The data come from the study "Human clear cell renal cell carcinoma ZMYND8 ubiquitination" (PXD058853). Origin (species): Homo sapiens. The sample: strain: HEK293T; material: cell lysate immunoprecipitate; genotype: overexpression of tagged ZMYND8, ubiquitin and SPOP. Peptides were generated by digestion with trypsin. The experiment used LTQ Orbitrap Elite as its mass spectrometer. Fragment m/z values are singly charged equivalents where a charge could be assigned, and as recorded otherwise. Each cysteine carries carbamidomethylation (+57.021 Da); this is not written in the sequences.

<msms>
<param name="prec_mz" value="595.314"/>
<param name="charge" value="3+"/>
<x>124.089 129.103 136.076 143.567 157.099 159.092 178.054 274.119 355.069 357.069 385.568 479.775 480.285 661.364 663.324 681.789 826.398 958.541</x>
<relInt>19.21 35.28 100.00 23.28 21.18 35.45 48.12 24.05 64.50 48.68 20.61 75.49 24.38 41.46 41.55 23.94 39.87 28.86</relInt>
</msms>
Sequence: MLHSNKDKLHLYER - 60%; another sequence or form - 40%
Precursor neutral mass: 1782.920 Da
Ion assignments: 136.076 = immonium Y; 479.775 = y7^2; 826.398 = b7; 958.541 = y7